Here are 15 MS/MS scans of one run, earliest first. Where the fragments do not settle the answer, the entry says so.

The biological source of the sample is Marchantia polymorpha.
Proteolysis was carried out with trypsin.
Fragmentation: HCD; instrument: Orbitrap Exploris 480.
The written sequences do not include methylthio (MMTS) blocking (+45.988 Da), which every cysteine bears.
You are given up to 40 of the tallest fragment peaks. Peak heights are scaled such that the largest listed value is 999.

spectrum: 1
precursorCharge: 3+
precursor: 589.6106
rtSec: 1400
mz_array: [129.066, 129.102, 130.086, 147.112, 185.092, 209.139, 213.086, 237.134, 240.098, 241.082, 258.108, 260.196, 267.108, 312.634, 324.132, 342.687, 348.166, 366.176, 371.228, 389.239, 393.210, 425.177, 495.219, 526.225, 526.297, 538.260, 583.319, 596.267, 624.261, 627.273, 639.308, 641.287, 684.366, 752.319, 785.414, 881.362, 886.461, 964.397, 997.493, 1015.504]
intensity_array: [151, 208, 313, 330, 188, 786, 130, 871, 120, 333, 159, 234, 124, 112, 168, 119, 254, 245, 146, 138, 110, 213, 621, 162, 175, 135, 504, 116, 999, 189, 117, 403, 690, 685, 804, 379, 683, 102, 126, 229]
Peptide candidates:
1. HVEEEQETTTGHELK (confidence 0.99)
Calculated mass: 1765.8119 Da
Stretches of unproven order: H1-V2
Annotation:
y1-H2O: 129.102
y1-NH3: 130.086
y1: 147.112
a2: 209.139
b2: 237.134
int. EQ-H2O: 240.098
int. EQ: 258.108
y2: 260.196
int. HE: 267.108
b5++: 312.634
int. GHE: 324.132
y6++: 342.687
b3-H2O: 348.166
b3: 366.176
y3-H2O: 371.228
y3: 389.239
y7++: 393.210
int. TGHE: 425.177
b4: 495.219
y4: 526.297
y5: 583.319
a5: 596.267
b5: 624.261
y6: 684.366
b6: 752.319
y7: 785.414
b7: 881.362
y8: 886.461
b8-H2O: 964.397
y9-H2O: 997.493
y9: 1015.504

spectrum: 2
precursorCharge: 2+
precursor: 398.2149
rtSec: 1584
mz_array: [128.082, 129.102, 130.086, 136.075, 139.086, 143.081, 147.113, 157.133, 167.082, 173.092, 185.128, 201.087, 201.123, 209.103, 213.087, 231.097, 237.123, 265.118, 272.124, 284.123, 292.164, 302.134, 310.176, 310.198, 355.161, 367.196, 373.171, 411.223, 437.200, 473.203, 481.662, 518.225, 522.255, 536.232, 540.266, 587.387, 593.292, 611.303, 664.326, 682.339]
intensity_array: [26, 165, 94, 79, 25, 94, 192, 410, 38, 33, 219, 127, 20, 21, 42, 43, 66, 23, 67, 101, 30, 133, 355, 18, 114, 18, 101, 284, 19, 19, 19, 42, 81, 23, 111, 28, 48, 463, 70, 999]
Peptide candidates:
1. IAAETYK (confidence 0.99)
Calculated mass: 794.4174 Da
Stretches of unproven order: none
Annotation:
y1-H2O: 129.102
y1-NH3: 130.086
imm(Y): 136.075
int. AA: 143.081
y1: 147.113
a2: 157.133
int. AE-CO: 173.092
b2: 185.128
int. AE: 201.087
int. ET-H2O: 213.087
int. ET: 231.097
int. TY-CO: 237.123
int. TY: 265.118
int. AAE: 272.124
int. AET-H2O: 284.123
y2-H2O: 292.164
int. AET: 302.134
y2: 310.176
b4-H2O: 367.196
int. AAET: 373.171
y3: 411.223
y4-H2O: 522.255
y4: 540.266
y5-H2O: 593.292
y5: 611.303
y6-H2O: 664.326
y6: 682.339

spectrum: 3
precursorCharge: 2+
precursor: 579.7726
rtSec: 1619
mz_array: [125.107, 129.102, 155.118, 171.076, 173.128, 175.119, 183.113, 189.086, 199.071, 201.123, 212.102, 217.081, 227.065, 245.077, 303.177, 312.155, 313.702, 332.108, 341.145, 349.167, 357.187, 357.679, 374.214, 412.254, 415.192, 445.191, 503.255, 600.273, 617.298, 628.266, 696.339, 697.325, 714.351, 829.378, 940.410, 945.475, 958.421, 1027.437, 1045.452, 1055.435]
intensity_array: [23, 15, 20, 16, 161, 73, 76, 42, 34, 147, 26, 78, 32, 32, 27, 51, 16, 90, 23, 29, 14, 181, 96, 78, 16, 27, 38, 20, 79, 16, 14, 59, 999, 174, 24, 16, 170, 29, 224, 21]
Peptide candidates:
1. LSEDPNEAQR (confidence 0.99)
Calculated mass: 1157.5313 Da
Stretches of unproven order: none
Annotation:
a2: 173.128
y1: 175.119
b2-H2O: 183.113
int. SE-CO: 189.086
int. SE-H2O: 199.071
b2: 201.123
int. PN: 212.102
int. SE: 217.081
int. ED-H2O: 227.065
int. ED: 245.077
y2: 303.177
b3-H2O: 312.155
int. SED: 332.108
int. PNE: 341.145
y6-NH3++: 349.167
y3-NH3: 357.187
y6++: 357.679
y3: 374.214
y7++: 415.192
b4: 445.191
y4: 503.255
y5-NH3: 600.273
y5: 617.298
y6-H2O: 696.339
y6-NH3: 697.325
y6: 714.351
y7: 829.378
y8-H2O: 940.410
y8: 958.421
y9-H2O: 1027.437
y9: 1045.452

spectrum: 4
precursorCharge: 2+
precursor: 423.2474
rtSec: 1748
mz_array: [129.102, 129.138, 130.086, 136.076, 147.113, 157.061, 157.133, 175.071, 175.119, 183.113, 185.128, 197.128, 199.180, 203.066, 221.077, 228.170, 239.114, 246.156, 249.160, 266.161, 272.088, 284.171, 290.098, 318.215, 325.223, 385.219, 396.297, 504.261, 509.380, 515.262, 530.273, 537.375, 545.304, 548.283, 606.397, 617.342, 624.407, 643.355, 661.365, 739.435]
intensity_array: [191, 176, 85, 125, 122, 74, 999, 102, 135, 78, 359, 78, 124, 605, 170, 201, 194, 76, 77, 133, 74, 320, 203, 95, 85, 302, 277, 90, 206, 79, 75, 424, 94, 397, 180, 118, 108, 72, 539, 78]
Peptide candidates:
1. ALLYTHK (confidence 0.95)
Calculated mass: 844.4807 Da
Stretches of unproven order: A1-L2
Annotation:
y1-H2O: 129.102
y1-NH3: 130.086
imm(Y): 136.076
y1: 147.113
a2: 157.133
b2: 185.128
int. TH: 239.114
y2-H2O: 266.161
y2: 284.171
y3: 385.219
int. LYTH: 515.262
y4-H2O: 530.273
y4: 548.283
y5-H2O: 643.355
y5: 661.365

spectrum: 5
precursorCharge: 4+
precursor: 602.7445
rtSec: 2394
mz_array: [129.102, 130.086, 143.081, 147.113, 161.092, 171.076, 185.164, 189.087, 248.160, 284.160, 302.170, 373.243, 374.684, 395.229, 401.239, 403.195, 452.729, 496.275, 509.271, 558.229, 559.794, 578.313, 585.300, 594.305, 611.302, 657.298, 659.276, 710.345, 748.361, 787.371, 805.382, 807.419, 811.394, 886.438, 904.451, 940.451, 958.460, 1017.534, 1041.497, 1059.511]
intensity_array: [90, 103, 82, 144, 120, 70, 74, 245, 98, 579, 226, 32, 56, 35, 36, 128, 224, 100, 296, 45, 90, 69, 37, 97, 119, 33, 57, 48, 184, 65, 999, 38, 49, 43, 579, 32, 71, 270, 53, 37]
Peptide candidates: unknown
Part of the spectrum fits: STLVGHDTFTK, 2+, precursor 603.31. Ions: y1 147.113, b2 189.087, y2 248.160, b3 302.170, y3 395.229, b4 401.239, y4 496.275, y5 611.302, b7 710.345, y6 748.361, y7 805.382, b8 811.394, y8 904.451, b9 958.460, y9 1017.534, b10 1059.511

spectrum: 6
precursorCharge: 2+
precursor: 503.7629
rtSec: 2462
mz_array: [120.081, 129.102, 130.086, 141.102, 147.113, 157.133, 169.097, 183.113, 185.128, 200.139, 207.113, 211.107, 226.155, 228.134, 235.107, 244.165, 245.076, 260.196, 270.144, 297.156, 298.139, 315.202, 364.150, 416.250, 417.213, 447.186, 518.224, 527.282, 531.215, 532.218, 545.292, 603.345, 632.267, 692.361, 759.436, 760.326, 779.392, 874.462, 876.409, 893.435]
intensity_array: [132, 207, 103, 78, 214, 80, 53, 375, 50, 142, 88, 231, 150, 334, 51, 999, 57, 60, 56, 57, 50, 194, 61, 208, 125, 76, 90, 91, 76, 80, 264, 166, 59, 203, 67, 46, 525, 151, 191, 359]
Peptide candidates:
1. LNSFETAPK (confidence 0.99)
Calculated mass: 1005.5131 Da
Stretches of unproven order: none
Annotation:
imm(F): 120.081
y1-H2O: 129.102
y1-NH3: 130.086
int. AP-CO: 141.102
y1: 147.113
int. AP: 169.097
a2: 200.139
int. SF-CO: 207.113
b2-NH3: 211.107
y2-H2O: 226.155
b2: 228.134
int. SF: 235.107
y2: 244.165
int. TAP: 270.144
b3-H2O: 297.156
b3-NH3: 298.139
y3: 315.202
int. SFE: 364.150
y4: 416.250
y5-H2O: 527.282
y5: 545.292
y6: 692.361
y7: 779.392
y8-NH3: 876.409
y8: 893.435

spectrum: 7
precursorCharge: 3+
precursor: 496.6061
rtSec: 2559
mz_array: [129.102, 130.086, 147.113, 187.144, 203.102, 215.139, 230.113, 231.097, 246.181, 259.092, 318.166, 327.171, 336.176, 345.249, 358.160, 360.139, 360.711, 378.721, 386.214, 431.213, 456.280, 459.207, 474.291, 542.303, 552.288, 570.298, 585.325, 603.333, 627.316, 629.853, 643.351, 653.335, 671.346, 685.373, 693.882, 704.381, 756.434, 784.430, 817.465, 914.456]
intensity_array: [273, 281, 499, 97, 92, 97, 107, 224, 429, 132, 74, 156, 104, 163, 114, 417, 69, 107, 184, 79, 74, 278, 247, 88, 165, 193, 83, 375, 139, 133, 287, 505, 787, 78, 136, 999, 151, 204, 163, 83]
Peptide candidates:
1. TQRPSTLTEEVVK (confidence 0.99)
Calculated mass: 1486.7991 Da
Stretches of unproven order: P4-S5
Annotation:
y1-H2O: 129.102
y1-NH3: 130.086
y1: 147.113
int. TL-CO: 187.144
int. TE-CO: 203.102
int. TL: 215.139
b2: 230.113
int. TE: 231.097
y2: 246.181
int. EE: 259.092
b6-H2O++: 327.171
b6++: 336.176
y3: 345.249
int. EEV: 358.160
int. TEE: 360.139
b3: 386.214
y4-H2O: 456.280
int. TEEV: 459.207
y4: 474.291
a5: 542.303
b5-H2O: 552.288
b5: 570.298
y5-H2O: 585.325
y5: 603.333
y11++: 629.853
a6: 643.351
b6-H2O: 653.335
b6: 671.346
y12-NH3++: 685.373
y12++: 693.882
y6: 704.381
a7: 756.434
b7: 784.430
y7: 817.465

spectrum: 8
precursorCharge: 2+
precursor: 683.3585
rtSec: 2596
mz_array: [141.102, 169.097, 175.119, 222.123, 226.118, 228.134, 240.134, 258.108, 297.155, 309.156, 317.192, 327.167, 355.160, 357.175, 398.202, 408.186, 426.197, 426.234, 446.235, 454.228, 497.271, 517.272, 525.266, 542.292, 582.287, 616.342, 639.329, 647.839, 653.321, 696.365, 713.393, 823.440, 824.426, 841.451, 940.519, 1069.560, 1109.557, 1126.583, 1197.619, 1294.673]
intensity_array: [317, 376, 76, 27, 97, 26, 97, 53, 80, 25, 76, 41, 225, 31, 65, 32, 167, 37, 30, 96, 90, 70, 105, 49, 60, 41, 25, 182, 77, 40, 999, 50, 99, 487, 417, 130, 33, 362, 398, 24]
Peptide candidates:
1. APAGEVQPVAEAAR (confidence 0.99)
Calculated mass: 1364.7048 Da
Stretches of unproven order: none
Annotation:
a2: 141.102
b2: 169.097
y1: 175.119
b3-H2O: 222.123
int. QP: 226.118
int. VQ: 228.134
b3: 240.134
int. AGE: 258.108
b4: 297.155
y3: 317.192
int. PAGE: 355.160
int. EVQ: 357.175
a5: 398.202
b5-H2O: 408.186
b5: 426.197
y4: 446.235
int. EVQP: 454.228
a6: 497.271
y5: 517.272
b6: 525.266
int. PAGEVQ: 582.287
y6: 616.342
y13-NH3++: 639.329
y13++: 647.839
b7: 653.321
y7-NH3: 696.365
y7: 713.393
y8-H2O: 823.440
y8-NH3: 824.426
y8: 841.451
y9: 940.519
y10: 1069.560
y11-NH3: 1109.557
y11: 1126.583
y12: 1197.619
y13: 1294.673

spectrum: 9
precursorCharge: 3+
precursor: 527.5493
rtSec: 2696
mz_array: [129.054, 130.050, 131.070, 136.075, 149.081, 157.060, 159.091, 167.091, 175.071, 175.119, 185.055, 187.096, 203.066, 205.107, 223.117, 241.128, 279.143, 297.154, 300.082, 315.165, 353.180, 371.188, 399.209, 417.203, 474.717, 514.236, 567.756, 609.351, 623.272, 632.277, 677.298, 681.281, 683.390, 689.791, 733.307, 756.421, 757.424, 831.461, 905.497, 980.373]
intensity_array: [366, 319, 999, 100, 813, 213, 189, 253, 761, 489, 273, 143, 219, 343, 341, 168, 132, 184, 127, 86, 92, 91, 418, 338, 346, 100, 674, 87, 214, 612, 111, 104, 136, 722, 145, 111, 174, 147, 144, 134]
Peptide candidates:
1. DSDEWDRYDSHR (confidence 0.99)
Calculated mass: 1579.6288 Da
Stretches of unproven order: S10-H11
Annotation:
imm(Y): 136.075
imm(W): 159.091
a2: 175.071
y1: 175.119
b2-H2O: 185.055
b2: 203.066
b3-H2O: 300.082
y3: 399.209
y6++: 417.203
y7++: 474.717
y4: 514.236
y8++: 567.756
y9-H2O++: 623.272
y9++: 632.277
y5: 677.298
y10-NH3++: 681.281
y10++: 689.791
y11++: 733.307

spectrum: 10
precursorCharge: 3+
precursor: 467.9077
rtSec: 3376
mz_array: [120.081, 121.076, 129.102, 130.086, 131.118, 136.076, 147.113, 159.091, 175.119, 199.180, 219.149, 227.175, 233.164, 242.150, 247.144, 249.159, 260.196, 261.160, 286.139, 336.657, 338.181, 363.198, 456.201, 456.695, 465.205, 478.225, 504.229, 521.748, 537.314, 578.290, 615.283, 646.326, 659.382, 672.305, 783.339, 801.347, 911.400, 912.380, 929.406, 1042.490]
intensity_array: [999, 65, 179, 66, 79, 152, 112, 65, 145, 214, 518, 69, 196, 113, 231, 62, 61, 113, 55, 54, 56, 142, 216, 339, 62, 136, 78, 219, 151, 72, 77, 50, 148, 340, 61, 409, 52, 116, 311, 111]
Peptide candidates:
1. VFLLQEGHDTSR (confidence 0.99)
Calculated mass: 1400.7048 Da
Stretches of unproven order: V1-F2, T10-S11
Annotation:
imm(F): 120.081
y1: 175.119
int. LL-CO: 199.180
a2: 219.149
int. LL: 227.175
int. FL-CO: 233.164
int. LQ: 242.150
b2: 247.144
int. FL: 261.160
y6++: 336.657
y3: 363.198
y8-H2O++: 456.201
y8-NH3++: 456.695
y8++: 465.205
y4: 478.225
y9++: 521.748
y10++: 578.290
y5: 615.283
y6: 672.305
y7-H2O: 783.339
y7: 801.347
y8-H2O: 911.400
y8-NH3: 912.380
y8: 929.406
y9: 1042.490

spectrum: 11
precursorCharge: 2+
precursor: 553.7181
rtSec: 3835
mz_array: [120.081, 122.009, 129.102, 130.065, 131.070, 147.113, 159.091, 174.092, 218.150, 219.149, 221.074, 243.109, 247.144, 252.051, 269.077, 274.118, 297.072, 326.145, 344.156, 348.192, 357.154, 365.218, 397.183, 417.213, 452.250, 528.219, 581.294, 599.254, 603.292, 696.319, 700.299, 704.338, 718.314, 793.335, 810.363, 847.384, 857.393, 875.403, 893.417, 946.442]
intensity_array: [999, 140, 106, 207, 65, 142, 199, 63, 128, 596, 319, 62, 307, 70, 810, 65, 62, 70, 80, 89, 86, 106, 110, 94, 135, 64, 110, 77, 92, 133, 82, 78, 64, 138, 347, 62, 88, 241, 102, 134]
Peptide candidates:
1. CFNDESFAK (confidence 0.99)
Calculated mass: 1105.4209 Da
Stretches of unproven order: C1-F2
Annotation:
imm(F): 120.081
a1: 122.009
y1-H2O: 129.102
y1: 147.113
y2: 218.150
a2: 269.077
b2: 297.072
y3-NH3: 348.192
y3: 365.218
y4: 452.250
y5: 581.294
y6: 696.319
y7-NH3: 793.335
y7: 810.363

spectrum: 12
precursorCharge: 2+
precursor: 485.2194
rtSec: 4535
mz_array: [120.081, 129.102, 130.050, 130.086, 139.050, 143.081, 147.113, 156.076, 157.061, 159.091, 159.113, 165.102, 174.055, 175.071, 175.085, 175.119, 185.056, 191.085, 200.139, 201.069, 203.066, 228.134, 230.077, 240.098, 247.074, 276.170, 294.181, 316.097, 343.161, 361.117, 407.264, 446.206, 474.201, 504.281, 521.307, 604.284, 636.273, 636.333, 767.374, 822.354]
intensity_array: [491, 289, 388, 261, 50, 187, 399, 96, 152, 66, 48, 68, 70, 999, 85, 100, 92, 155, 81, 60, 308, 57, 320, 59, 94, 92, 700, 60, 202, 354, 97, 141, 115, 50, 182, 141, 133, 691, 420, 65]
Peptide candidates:
1. DSMDNIFK (confidence 0.99)
Calculated mass: 968.4273 Da
Stretches of unproven order: D1-S2
Annotation:
imm(F): 120.081
y1-H2O: 129.102
y1-NH3: 130.086
y1: 147.113
a2: 175.071
b2-H2O: 185.056
int. NI-CO: 200.139
b2: 203.066
int. NI: 228.134
int. DN: 230.077
int. MD: 247.074
y2-H2O: 276.170
y2: 294.181
b3-H2O: 316.097
int. DNI: 343.161
int. MDN: 361.117
y3: 407.264
int. MDNI: 474.201
y4-NH3: 504.281
y4: 521.307
y5: 636.333
y6: 767.374

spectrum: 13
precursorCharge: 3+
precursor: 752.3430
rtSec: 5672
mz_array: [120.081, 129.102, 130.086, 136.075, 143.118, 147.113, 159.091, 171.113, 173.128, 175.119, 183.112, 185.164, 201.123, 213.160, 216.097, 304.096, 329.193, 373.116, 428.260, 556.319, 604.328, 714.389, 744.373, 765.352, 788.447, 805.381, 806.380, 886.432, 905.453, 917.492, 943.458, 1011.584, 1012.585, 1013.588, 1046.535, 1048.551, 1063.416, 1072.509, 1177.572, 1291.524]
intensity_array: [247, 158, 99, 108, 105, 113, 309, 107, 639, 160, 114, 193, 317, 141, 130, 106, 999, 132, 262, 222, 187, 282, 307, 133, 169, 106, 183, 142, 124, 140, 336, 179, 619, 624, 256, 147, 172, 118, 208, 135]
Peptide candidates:
1. SLSELEM[+15.9949]FTEEGGDGTQVPGR (confidence 0.90)
Calculated mass: 2254.0060 Da
Stretches of unproven order: S1-L2, S3-E10, G13-D14, G15-T16, P19-G20
Annotation:
imm(F): 120.081
a2: 173.128
y1: 175.119
b2-H2O: 183.112
b2: 201.123
y3: 329.193
y4: 428.260
y5: 556.319
y7: 714.389
y9: 886.432
y10: 943.458
y11: 1072.509

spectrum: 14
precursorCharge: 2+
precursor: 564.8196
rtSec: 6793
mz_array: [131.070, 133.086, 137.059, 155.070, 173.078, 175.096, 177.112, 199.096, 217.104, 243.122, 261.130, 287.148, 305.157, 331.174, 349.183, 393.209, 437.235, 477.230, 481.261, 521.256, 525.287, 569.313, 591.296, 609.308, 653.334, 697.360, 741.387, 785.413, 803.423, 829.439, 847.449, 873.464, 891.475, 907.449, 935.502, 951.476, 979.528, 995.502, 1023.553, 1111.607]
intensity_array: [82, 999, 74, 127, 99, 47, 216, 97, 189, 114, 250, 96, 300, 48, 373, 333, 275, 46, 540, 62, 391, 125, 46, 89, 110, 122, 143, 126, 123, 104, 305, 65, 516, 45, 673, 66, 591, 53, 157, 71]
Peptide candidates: none found

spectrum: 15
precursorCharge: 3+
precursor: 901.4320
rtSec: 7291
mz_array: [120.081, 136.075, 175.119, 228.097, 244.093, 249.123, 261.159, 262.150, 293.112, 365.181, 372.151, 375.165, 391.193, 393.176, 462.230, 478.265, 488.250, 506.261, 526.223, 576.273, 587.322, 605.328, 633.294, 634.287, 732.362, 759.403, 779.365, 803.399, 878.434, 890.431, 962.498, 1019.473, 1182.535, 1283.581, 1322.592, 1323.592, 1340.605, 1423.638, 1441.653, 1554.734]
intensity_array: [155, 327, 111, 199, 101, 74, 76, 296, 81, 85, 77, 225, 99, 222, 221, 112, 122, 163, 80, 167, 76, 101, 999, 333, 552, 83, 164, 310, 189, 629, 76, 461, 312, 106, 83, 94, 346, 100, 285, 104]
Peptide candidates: unidentified